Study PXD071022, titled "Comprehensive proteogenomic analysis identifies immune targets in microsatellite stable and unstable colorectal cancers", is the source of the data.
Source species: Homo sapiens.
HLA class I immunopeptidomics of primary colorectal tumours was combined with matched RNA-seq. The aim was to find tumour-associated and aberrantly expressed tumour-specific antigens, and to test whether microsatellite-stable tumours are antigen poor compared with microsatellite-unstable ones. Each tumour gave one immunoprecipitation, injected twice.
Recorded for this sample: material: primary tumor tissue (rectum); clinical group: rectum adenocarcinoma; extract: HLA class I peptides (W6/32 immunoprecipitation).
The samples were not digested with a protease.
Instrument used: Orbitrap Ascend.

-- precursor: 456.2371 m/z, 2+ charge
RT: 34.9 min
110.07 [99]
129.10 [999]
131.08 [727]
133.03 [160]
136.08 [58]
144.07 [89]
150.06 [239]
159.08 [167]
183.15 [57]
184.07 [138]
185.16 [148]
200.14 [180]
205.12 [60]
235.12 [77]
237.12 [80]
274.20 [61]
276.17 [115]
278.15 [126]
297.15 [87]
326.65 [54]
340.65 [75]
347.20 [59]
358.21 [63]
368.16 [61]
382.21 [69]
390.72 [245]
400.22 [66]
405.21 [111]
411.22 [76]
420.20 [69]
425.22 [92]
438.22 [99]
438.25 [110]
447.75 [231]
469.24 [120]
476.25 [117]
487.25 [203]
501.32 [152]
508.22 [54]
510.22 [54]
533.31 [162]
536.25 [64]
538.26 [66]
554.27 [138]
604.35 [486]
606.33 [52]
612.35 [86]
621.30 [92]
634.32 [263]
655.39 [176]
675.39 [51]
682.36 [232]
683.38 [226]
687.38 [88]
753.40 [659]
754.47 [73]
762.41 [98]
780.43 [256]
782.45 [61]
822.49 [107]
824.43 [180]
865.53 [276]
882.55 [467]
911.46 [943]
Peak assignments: 150.06 (y1 +M); 278.15 (y2 +K); 425.22 (y3 +F); 554.27 (y4 +E); 682.36 (y5 +K); 753.40 (y6 +A); 824.43 (y7 +A); 159.08 (b2 +SA); 358.21 (b4 +AK); 487.25 (b5 +E); 634.32 (b6 +F); 762.41 (b7 +K); 536.25 (y4-H2O); 469.24 (b5-H2O); 131.08 (a2); 606.33 (a6); 911.46 (prec); 400.22 (internal AAKE); 405.21 (internal KEF); 476.25 (internal AKEF); 533.31 (internal KEFK)
Likeliest peptide: SAAKEFKM [confident, 99%]
Monoisotopic mass: 910.4582 Da
Precursor error: +1.5 ppm
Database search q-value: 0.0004
From protein: E3 ubiquitin-protein ligase Topors (TOPORS, Q9NS56)
Position in protein: 70-77
Neutral mass: 910.460 Da
Residues whose order the peaks leave open: none